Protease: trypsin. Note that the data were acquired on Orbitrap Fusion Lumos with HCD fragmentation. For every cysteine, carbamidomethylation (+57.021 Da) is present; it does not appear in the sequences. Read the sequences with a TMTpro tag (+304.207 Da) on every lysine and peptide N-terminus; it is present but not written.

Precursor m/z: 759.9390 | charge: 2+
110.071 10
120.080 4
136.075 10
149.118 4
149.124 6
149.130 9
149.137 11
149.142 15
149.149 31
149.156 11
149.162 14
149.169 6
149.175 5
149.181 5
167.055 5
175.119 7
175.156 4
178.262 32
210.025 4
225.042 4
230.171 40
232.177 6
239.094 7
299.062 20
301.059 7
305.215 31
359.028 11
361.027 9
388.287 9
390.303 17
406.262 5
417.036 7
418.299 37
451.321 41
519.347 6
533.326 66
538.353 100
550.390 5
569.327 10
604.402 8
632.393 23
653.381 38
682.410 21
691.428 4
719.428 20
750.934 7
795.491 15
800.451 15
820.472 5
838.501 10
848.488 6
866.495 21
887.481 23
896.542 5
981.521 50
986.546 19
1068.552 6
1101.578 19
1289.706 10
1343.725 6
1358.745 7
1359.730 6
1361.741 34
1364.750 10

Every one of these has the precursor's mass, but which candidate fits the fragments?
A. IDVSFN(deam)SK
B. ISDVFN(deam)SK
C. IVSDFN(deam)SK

It's A: IDVSFN(deam)SK. b and y ions matched to peaks: 14 for A, 10 for B and 11 for C.

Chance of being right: 0.99
Peak assignments: 120.080 (immonium F), 305.215 (tag ion), 390.303 (a1), 418.299 (b1), 451.321 (y1), 533.326 (b2), 538.353 (y2), 604.402 (a3), 632.393 (b3), 653.381 (y3), 691.428 (a4), 719.428 (b4), 750.934 (parent-18^2+), 800.451 (y4), 838.501 (a5), 848.488 (b5-18), 866.495 (b5), 887.481 (y5), 981.521 (b6), 986.546 (y6), 1068.552 (b7), 1101.578 (y7)